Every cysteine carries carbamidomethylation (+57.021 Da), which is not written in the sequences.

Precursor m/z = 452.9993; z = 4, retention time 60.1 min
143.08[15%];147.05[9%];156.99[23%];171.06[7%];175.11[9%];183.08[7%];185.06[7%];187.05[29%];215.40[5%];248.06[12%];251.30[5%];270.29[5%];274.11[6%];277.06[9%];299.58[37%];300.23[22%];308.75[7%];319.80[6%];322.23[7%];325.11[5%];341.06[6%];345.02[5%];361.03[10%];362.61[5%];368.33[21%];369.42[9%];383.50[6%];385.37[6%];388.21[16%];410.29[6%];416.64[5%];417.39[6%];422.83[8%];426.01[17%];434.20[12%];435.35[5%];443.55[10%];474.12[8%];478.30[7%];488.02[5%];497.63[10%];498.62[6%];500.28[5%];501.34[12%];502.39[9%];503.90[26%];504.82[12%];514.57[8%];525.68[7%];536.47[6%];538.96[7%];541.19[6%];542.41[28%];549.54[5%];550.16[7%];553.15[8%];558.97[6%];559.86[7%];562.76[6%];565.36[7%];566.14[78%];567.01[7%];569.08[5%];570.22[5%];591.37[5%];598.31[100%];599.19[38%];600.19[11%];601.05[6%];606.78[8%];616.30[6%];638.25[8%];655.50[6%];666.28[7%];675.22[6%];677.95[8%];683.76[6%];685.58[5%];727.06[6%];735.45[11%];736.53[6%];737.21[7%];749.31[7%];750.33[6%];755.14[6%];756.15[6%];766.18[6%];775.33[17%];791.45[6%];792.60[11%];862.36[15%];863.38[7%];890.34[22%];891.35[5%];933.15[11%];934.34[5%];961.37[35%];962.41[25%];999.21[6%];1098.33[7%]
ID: IADGSFRDIVHPINVR
Confidence in the match: 0.99
Chemical formula: C80H129N25O23; Source protein: Stage V sporulation protein G (HMPREF0389_00589, D6GSN1); Location: 45-60
Fragment assignments:
y1	175.11
b2	185.06
y2	274.11
y5++	299.58
b3	300.23
y6++	368.33
y3	388.21
y4	501.34
y14+++	542.41
y15+++	566.14
b6	591.37
y5	598.31
y5 13C	599.19
y12++	727.06
y6	735.45
y6 13C	736.53
b8	862.36
b8 13C	863.38

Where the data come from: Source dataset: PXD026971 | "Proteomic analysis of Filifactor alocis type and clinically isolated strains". The material is from Filifactor alocis. Recorded for this sample: material: cells; medium: fastidious anaerobe agar; time: 3 days; extract: tryptic digest (PreOmics iST). Proteins were digested with trypsin. MS/MS on Orbitrap Fusion, fragmentation by HCD. The fragment scans are low resolution (about ±0.5 m/z).